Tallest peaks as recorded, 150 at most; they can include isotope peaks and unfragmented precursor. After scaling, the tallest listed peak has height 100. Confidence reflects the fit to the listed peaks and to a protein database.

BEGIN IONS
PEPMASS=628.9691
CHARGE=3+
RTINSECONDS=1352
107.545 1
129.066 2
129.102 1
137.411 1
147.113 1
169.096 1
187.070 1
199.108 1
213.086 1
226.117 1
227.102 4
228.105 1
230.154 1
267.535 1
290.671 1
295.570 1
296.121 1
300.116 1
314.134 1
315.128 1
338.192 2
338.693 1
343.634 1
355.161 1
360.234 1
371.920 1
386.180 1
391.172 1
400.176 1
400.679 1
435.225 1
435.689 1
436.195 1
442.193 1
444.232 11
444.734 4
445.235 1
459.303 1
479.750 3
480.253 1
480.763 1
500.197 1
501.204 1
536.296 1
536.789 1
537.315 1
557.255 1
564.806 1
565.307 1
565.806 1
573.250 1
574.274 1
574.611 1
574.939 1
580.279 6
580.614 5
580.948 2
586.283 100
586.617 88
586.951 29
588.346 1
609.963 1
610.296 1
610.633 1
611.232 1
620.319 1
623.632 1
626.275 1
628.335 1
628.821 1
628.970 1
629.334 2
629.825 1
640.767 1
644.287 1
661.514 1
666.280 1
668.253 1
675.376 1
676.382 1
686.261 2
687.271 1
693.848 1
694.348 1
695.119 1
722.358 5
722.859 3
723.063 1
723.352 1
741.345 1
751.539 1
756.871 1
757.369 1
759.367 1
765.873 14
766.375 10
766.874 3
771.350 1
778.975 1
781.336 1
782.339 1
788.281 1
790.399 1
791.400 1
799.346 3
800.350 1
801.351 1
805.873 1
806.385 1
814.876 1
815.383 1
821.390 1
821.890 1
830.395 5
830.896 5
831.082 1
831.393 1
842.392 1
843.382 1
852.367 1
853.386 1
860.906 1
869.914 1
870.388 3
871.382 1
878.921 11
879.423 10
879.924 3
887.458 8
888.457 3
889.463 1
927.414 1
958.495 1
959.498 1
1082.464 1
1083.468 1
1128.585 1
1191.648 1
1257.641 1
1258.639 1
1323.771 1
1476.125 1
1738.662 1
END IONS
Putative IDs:
1. GAPESGEEGLAPDSEVGRK [good]
Explained intensity: 87%
Annotated peaks:
129.07,b2
129.10,y1-18
147.11,y1
226.12,b3
230.15,y4^2
314.13,internal PES
338.19,y6^2
338.69,y6^2 M+1
355.16,b4
360.23,y3
435.23,y8-18^2
442.19,b5
444.23,y8^2
444.73,y8^2 M+1
445.24,y8^2 M+2
459.30,y4
479.75,y9^2
480.25,y9^2 M+1
500.20,internal PESGE
501.20,internal PESGE M+1
536.30,y10^2
564.81,y11^2
565.31,y11^2 M+1
565.81,y11^2 M+2
586.28,y17^3
586.62,y17^3 M+1
586.95,y17^3 M+2
588.35,y5
609.96,y18^3
610.30,y18^3 M+1
610.63,y18^3 M+2
620.32,y12-18^2
628.97,precursor^3
675.38,y6
676.38,y6 M+1
693.85,y13^2
694.35,y13^2 M+1
722.36,y14^2
722.86,y14^2 M+1
756.87,y15-18^2
757.37,y15-18^2 M+1
765.87,y15^2
766.38,y15^2 M+1
766.87,y15^2 M+2
790.40,y7
791.40,y7 M+1
821.39,y16-18^2
821.89,y16-18^2 M+1
830.40,y16^2
830.90,y16^2 M+1
831.39,y16^2 M+2
878.92,y17^2
879.42,y17^2 M+1
879.92,y17^2 M+2
887.46,y8
888.46,y8 M+1
889.46,y8 M+2
958.50,y9
959.50,y9 M+1
1257.64,y12
1258.64,y12 M+1

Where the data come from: The sample: run type: standard. Fragmentation mode: HCD. Source: synthetic peptides.